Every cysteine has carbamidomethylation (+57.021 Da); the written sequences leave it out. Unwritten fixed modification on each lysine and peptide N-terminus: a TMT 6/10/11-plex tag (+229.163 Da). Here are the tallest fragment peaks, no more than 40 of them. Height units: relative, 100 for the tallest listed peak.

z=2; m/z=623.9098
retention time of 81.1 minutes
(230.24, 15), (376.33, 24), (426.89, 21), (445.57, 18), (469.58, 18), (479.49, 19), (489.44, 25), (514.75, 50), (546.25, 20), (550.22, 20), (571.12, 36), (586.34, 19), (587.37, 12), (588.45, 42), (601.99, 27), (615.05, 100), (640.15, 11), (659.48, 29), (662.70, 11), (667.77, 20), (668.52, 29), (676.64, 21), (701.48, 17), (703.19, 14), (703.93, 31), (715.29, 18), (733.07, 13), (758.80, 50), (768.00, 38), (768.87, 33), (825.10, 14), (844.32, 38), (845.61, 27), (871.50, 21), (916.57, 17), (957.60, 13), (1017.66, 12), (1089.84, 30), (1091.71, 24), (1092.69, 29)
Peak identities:
ion	m/z
y1	376.33
y2	489.44
y3	588.45
y4	701.48
y6	916.57
b3	546.25
b4	659.48
b6	871.50
parent-H2O++	615.05
ID: TTNLVLK
How sure: 95%
Lower-ranked matches: none in contention
Calculated monoisotopic mass: 1245.8062 Da; Precursor mass error: -0.9 ppm; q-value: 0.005; Source protein: RNA polymerase-associated protein RTF1 (PAPYR_7696, A0ABQ8UCF9); Protein positions: 178-184; Protein's organism: Paratrimastix pyriformis; Precursor neutral mass: 1245.805 Da

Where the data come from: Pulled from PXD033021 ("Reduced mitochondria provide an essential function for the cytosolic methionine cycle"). Source organism: Paratrimastix pyriformis. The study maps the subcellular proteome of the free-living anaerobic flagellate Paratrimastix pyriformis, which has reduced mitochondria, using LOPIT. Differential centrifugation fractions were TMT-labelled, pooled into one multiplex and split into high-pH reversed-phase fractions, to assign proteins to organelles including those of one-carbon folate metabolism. Experimental condition: material: cells; tmt channels: differential centrifugation subcellular fractions (LOPIT). Protein digestion was performed with trypsin. Instrument: Orbitrap Fusion (fragmentation by CID). Fragment tolerance: 0.5 m/z.